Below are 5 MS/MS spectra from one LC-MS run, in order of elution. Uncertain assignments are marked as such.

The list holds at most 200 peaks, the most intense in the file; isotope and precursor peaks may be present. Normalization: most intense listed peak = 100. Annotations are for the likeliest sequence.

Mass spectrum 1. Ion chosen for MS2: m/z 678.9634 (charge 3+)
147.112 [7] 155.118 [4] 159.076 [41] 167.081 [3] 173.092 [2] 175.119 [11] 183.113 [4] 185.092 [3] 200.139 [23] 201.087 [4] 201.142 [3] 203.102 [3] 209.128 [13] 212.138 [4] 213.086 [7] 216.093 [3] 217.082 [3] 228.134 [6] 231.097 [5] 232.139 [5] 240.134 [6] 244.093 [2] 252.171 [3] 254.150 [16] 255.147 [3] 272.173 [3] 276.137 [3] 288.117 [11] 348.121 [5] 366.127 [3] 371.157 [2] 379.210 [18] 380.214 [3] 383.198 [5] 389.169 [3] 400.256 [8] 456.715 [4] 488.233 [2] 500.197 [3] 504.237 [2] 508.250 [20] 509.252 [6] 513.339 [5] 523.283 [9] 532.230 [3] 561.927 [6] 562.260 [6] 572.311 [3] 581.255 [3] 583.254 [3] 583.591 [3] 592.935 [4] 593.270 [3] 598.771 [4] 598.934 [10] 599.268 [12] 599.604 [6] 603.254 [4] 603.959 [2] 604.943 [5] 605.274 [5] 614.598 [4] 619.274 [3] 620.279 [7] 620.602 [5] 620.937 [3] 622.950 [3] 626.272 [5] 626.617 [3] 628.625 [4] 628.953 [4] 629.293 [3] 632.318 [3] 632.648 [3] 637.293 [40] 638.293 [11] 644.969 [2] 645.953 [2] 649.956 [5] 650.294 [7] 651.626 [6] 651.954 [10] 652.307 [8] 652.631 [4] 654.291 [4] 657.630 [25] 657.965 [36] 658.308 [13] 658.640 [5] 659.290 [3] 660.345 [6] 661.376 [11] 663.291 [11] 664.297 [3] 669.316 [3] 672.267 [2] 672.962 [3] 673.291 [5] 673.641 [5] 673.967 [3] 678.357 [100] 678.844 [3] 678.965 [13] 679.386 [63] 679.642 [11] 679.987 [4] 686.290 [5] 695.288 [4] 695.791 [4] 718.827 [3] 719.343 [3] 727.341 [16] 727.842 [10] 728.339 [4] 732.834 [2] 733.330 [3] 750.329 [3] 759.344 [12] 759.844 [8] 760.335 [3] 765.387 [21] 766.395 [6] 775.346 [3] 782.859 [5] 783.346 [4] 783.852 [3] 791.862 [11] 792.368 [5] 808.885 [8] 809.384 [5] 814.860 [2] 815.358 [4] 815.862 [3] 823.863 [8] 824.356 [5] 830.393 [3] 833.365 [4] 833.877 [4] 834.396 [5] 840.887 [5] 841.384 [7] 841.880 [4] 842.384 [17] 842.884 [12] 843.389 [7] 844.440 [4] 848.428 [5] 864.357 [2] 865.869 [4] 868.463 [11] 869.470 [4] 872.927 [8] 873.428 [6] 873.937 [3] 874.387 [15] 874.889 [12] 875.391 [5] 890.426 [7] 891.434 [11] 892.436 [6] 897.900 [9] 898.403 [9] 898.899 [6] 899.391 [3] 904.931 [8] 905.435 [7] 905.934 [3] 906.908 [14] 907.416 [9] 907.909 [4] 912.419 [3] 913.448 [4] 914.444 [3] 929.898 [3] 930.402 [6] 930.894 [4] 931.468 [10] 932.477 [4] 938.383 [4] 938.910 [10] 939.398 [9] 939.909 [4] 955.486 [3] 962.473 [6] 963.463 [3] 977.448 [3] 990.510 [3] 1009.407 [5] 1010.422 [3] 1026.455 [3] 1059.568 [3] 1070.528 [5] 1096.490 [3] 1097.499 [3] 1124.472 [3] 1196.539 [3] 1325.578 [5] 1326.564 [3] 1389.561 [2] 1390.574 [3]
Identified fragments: 159.076 b2, 175.119 y1, 232.139 y2, 288.117 b3, 371.157 b4-18, 379.210 y3, 380.214 y3 13C, 383.198 y6^2, 389.169 b4, 456.715 y7^2, 488.233 ETEK internal, 500.197 b5-18, 508.250 y4, 509.252 y4 13C, 583.254 y14^3, 583.591 y14^3 13C, 619.274 y5-18, 620.279 y5-17, 626.272 y15^3, 637.293 y5, 638.293 y5 13C, 657.630 precursor-64^3, 657.965 precursor-64^3 13C, 663.291 y11-64^2, 672.962 precursor-18^3, 673.291 precursor-17^3, 678.965 precursor^3, 686.290 y11-18^2, 695.288 y11^2, 695.791 y11^2 13C, 727.341 y12-64^2, 727.842 y12-64^2 13C, 728.339 y12-64^2 13C2, 750.329 y12-18^2, 759.344 y12^2, 759.844 y12^2 13C, 765.387 y6, 766.395 y6 13C, 775.346 b7, 791.862 y13-64^2, 792.368 y13-64^2 13C, 814.860 y13-18^2, 815.358 y13-17^2, 815.862 y13-17^2 13C, 823.863 y13^2, 842.384 y14-64^2, 842.884 y14-64^2 13C, 843.389 y14-64^2 13C2, 848.428 y7-64, 865.869 y14-17^2, 874.387 y14^2, 874.889 y14^2 13C, 875.391 y14^2 13C2, 906.908 y15-64^2, 907.416 y15-64^2 13C, 912.419 y7, 929.898 y15-18^2, 930.402 y15-17^2, 938.383 b8, 938.910 y15^2, 962.473 y8-64, 1009.407 b9, 1026.455 y8, 1097.499 y9, 1196.539 y10-64, 1325.578 y11-64, 1389.561 y11, 1390.574 y11 13C
Sequence: SAETEKEM[Dioxidation]ANM[Oxidation]KEEFGR
Match confidence: 90%
Calculated mass: 2033.8670 Da
Bond coverage: 15 of 16

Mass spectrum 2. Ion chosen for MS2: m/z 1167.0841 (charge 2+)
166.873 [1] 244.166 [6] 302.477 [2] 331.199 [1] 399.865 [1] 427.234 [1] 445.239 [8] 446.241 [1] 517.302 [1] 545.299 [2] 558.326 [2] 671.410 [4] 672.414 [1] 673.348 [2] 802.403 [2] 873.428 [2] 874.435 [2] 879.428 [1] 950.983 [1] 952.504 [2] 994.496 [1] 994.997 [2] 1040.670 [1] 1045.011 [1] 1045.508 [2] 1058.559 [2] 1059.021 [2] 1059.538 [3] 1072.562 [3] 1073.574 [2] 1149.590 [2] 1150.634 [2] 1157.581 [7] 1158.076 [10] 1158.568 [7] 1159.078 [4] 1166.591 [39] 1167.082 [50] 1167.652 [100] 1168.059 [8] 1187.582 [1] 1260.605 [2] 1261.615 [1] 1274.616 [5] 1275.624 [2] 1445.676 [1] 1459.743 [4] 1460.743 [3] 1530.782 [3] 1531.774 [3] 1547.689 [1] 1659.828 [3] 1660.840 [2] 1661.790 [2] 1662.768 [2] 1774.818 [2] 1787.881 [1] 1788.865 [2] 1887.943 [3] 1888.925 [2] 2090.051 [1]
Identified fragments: 244.166 y2, 331.199 y3, 427.234 y5-18, 445.239 y5, 446.241 y5 13C, 517.302 a5, 545.299 b5, 558.326 y6, 671.410 y7, 672.414 y7 13C, 673.348 b6, 802.403 b7, 873.428 b8, 874.435 b8 13C, 879.428 b17-17^2, 950.983 y19^2, 994.496 y20^2, 994.997 y20^2 13C, 1045.011 b21^2, 1045.508 b21^2 13C, 1058.559 b10, 1059.021 y21^2, 1072.562 y11, 1073.574 y11 13C, 1157.581 precursor-18^2, 1158.076 precursor-18^2 13C, 1158.568 precursor-18^2 13C2, 1159.078 precursor-18^2 13C3, 1166.591 precursor^2, 1187.582 y12, 1260.605 b12, 1261.615 b12 13C, 1274.616 y13, 1275.624 y13 13C, 1445.676 b14, 1459.743 y15, 1460.743 y15 13C, 1530.782 y16, 1531.774 y16 13C, 1659.828 y17, 1660.840 y17 13C, 1661.790 b16, 1774.818 b17, 1787.881 y18, 1887.943 b18
Sequence: SKESLQEAGKSDANTDLIGGSPK picked at isotope +1
Match confidence: 99%
Calculated mass: 2331.1554 Da
Bond coverage: 16 of 22

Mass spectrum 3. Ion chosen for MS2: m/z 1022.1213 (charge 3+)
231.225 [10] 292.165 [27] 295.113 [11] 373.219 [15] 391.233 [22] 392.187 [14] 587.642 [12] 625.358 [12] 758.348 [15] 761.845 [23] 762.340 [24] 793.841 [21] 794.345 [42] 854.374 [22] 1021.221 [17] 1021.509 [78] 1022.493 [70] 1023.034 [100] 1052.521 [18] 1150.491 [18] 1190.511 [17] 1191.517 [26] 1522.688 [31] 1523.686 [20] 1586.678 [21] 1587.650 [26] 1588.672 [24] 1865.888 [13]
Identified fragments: 292.165 b2, 373.219 b3-18, 391.233 b3, 761.845 y12-64^2, 762.340 y12-64^2 13C, 793.841 y12^2, 794.345 y12^2 13C, 1190.511 y19^2, 1522.688 y12-64, 1523.686 y12-64 13C, 1586.678 y12
Sequence: YKVEYPVMYSTDPENGHM[Oxidation]FNC[Nethylmaleimide]IQR picked at isotope +2
Match confidence: 60%

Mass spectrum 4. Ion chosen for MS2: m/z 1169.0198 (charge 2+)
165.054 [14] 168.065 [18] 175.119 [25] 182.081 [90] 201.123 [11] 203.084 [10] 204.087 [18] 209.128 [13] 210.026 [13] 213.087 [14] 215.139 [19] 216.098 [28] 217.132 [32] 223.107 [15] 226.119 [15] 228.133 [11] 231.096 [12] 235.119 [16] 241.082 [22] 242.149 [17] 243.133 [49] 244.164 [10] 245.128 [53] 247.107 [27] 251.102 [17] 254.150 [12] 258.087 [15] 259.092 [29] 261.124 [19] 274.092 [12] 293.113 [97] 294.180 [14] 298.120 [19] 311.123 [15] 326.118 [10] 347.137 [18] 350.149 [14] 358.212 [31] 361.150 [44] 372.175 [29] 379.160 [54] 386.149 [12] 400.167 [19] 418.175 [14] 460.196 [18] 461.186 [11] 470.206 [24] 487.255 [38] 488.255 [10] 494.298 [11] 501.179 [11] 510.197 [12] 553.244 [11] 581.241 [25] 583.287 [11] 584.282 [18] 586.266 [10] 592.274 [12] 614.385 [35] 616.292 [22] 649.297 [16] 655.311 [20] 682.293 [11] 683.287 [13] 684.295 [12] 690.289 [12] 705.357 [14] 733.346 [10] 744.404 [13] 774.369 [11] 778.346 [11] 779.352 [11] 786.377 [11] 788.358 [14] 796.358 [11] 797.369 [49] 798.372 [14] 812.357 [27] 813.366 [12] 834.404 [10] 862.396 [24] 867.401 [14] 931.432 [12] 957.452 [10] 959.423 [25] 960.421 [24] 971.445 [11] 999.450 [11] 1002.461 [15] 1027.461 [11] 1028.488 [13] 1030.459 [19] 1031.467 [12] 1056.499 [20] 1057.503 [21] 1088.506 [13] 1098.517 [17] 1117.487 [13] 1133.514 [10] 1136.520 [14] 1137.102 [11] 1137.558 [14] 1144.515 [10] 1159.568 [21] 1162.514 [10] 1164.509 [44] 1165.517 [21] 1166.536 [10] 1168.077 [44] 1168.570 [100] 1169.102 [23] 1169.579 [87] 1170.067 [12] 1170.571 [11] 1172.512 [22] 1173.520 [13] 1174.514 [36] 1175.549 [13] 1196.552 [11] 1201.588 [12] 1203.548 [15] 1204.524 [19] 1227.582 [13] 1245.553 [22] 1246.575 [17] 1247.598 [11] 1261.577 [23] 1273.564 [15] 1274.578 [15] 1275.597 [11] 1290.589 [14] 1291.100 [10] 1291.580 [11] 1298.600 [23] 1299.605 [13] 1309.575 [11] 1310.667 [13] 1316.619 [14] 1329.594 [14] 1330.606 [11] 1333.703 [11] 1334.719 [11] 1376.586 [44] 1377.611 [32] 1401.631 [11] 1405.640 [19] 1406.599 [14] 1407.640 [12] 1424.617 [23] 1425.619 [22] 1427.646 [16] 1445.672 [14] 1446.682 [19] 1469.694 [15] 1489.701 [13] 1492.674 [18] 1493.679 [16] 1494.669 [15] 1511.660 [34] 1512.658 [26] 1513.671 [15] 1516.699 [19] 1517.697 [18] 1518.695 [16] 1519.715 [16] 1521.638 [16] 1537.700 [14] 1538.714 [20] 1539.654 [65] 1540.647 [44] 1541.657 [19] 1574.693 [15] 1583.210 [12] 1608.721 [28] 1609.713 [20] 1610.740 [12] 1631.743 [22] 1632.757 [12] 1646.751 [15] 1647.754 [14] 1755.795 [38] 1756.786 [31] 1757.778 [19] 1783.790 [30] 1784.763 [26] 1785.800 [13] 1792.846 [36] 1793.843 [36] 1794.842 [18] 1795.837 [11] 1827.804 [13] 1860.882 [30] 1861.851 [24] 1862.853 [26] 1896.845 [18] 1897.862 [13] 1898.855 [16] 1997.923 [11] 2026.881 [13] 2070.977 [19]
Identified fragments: 182.081 y1, 223.107 a2, 251.102 b2, 293.113 y2-18, 311.123 y2, 347.137 SQM internal, 358.212 PFL internal, 361.150 b3-18, 372.175 LEE internal, 379.160 b3, 418.175 SQMA internal, 487.255 PFLE internal, 488.255 PFLE internal 13C, 510.197 b4, 553.244 y4, 581.241 b5, 616.292 PFLEE internal, 797.369 y6, 798.372 y6 13C, 1027.461 b9, 1136.520 a10, 1164.509 b10, 1165.517 b10 13C, 1172.512 y9, 1173.520 y9 13C, 1261.577 b11, 1309.575 y10, 1376.586 b12, 1406.599 y11-18, 1424.617 y11, 1425.619 y11 13C, 1511.660 a13, 1512.658 a13 13C, 1513.671 a13 13C2, 1521.638 b13-18, 1537.700 y12, 1538.714 y12 13C, 1539.654 b13, 1540.647 b13 13C, 1541.657 b13 13C2, 1608.721 y13, 1609.713 y13 13C, 1755.795 y14, 1756.786 y14 13C, 1757.778 y14 13C2, 1783.790 b15, 1896.845 b16, 1897.862 b16 13C, 1898.855 b16 13C2
Sequence: YSQMAFALDHPDYPFLEEY picked at isotope +1
Match confidence: 99%
Calculated mass: 2335.0143 Da
Bond coverage: 16 of 18

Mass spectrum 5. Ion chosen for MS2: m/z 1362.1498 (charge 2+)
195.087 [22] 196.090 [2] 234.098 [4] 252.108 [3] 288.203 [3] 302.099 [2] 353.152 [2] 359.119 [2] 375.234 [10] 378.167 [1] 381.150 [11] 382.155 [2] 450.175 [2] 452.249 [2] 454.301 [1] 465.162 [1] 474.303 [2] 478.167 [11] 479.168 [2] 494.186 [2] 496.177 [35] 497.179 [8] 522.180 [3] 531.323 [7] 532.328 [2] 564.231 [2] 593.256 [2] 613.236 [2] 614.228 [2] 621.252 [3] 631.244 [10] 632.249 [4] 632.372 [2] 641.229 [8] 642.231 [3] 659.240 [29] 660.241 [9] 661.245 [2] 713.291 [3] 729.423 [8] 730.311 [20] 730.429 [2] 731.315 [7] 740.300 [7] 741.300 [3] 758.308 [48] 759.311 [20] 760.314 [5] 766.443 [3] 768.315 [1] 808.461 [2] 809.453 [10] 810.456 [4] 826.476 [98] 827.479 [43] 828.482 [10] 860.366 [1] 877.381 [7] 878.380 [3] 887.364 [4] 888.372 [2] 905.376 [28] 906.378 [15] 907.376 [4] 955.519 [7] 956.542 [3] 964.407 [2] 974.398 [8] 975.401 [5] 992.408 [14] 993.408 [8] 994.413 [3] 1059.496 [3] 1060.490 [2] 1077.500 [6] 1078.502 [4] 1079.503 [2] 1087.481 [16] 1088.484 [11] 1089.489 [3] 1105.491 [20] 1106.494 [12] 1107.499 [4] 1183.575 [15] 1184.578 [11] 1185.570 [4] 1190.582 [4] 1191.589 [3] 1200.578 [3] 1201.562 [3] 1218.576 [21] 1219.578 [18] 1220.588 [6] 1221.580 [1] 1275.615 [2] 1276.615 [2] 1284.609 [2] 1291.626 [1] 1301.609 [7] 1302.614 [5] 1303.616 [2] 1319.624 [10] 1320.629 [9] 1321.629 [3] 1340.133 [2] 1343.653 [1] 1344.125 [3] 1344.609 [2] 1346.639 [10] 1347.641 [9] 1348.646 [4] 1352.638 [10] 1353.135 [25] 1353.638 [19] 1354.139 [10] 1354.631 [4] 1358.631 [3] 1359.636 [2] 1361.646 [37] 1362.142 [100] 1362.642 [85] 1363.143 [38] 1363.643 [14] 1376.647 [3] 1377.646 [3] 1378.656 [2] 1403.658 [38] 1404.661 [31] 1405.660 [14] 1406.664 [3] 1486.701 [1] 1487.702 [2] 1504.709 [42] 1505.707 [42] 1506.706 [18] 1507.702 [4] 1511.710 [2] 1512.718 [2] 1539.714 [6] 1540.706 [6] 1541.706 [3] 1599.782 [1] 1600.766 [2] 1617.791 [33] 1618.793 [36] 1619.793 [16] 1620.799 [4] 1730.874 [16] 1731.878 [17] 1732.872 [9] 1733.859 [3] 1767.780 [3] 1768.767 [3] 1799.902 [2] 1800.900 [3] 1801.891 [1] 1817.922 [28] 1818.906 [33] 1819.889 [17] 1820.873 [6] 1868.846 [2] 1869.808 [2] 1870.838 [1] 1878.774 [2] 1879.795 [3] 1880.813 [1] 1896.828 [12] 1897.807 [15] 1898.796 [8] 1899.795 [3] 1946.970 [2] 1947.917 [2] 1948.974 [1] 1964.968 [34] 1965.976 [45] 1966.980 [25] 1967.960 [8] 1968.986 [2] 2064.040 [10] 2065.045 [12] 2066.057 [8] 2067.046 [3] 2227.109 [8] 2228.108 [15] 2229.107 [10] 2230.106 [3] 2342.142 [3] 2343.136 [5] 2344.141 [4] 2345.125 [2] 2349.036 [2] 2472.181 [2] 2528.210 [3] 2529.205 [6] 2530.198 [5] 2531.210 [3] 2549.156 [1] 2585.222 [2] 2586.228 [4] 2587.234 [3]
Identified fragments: 195.087 b2, 196.090 b2 13C, 234.098 b3-18, 252.108 b3, 288.203 y2, 302.099 GED internal, 359.119 GGED internal, 375.234 y3, 378.167 DYV internal, 381.150 b4, 382.155 b4 13C, 452.249 PPTGV internal, 465.162 GEDY internal, 474.303 y4, 478.167 b5-18, 479.168 b5-18 13C, 496.177 b5, 497.179 b5 13C, 531.323 y5, 532.328 y5 13C, 631.244 a6, 632.249 a6 13C, 632.372 y6, 641.229 b6-18, 642.231 b6-18 13C, 659.240 b6, 660.241 b6 13C, 661.245 b6 13C2, 729.423 y7, 730.311 a7, 730.429 y7 13C, 731.315 a7 13C, 740.300 b7-18, 741.300 b7-18 13C, 758.308 b7, 759.311 b7 13C, 760.314 b7 13C2, 808.461 y8-18, 809.453 y8-17, 810.456 y8-17 13C, 826.476 y8, 827.479 y8 13C, 828.482 y8 13C2, 877.381 a8, 878.380 a8 13C, 887.364 b8-18, 888.372 b8-18 13C, 905.376 b8, 906.378 b8 13C, 907.376 b8 13C2, 955.519 y9, 964.407 a9, 974.398 b9-18, 975.401 b9-18 13C, 992.408 b9, 993.408 b9 13C, 994.413 b9 13C2, 1077.500 a10, 1078.502 a10 13C, 1079.503 a10 13C2, 1087.481 b10-18, 1088.484 b10-18 13C, 1089.489 b10-18 13C2, 1105.491 b10, 1106.494 b10 13C, 1107.499 b10 13C2, 1183.575 y10, 1184.578 y10 13C, 1190.582 a11, 1191.589 a11 13C, 1218.576 b11, 1219.578 b11 13C, 1220.588 b11 13C2, 1284.609 y23-17^2, 1291.626 a12, 1301.609 b12-18, 1302.614 b12-18 13C, 1303.616 b12-18 13C2, 1319.624 b12, 1320.629 b12 13C, 1321.629 b12 13C2, 1346.639 y11, 1347.641 y11 13C, 1348.646 a13, 1352.638 precursor-18^2, 1353.135 precursor-17^2, 1353.638 precursor-17^2 13C, 1354.139 precursor-17^2 13C2, 1354.631 precursor-17^2 13C3, 1358.631 b13-18, 1359.636 b13-18 13C, 1361.646 precursor^2, 1362.142 precursor^2 13C, 1362.642 precursor^2 13C2, 1363.143 precursor^2 13C3, 1376.647 b13, 1377.646 b13 13C, 1378.656 b13 13C2, 1403.658 y12, 1404.661 y12 13C, 1405.660 y12 13C2, 1406.664 y12 13C3, 1486.701 y13-18, 1487.702 y13-18 13C, 1504.709 y13, 1505.707 y13 13C, 1506.706 y13 13C2, 1507.702 y13 13C3, 1511.710 a14, 1512.718 a14 13C, 1539.714 b14, 1540.706 b14 13C, 1541.706 b14 13C2, 1599.782 y14-18, 1600.766 y14-17, 1617.791 y14, 1618.793 y14 13C, 1619.793 y14 13C2, 1620.799 y14 13C3, 1730.874 y15, 1731.878 y15 13C, 1732.872 y15 13C2, 1767.780 b15, 1799.902 y16-18, 1800.900 y16-18 13C, 1801.891 y16-18 13C2, 1817.922 y16, 1946.970 y17-18, 1964.968 y17, 1965.976 y17 13C, 1966.980 y17 13C2, 2064.040 y18, 2065.045 y18 13C, 2066.057 y18 13C2, 2067.046 y18 13C3, 2227.109 y19, 2228.108 y19 13C, 2229.107 y19 13C2, 2230.106 y19 13C3, 2342.142 y20, 2343.136 y20 13C, 2344.141 y20 13C2, 2345.125 y20 13C3, 2528.210 y22, 2529.205 y22 13C, 2530.198 y22 13C2, 2531.210 y22 13C3, 2585.222 y23, 2586.228 y23 13C, 2587.234 y23 13C2
Sequence: HGGEDYVFSLLTGYC[Nethylmaleimide]EPPTGVSLR picked at isotope +1
Match confidence: 99%
Calculated mass: 2721.2745 Da
Bond coverage: 22 of 23

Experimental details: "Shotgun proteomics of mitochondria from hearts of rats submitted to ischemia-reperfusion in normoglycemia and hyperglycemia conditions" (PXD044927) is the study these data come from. Source organism: Rattus norvegicus. Study of how hyperglycemia affects heart sensitivity to ischemia-reperfusion. Isolated rat hearts were perfused ex vivo with normoglycemic or hyperglycemic Krebs-Henseleit buffer and submitted to ischemia-reperfusion, and cardiac mitochondria were analysed by label-free shotgun proteomics. Mitochondria isolated from perfused hearts; proteins briefly run into SDS-PAGE, single band excised, trypsin digested; label-free LC-MS/MS on Q Exactive HF. The sample: material: cardiac mitochondria; treatment: ex vivo ischemia-reperfusion; medium: hyperglycemic Krebs-Henseleit buffer. The digest was prepared with trypsin. The measurements were made on Q Exactive HF.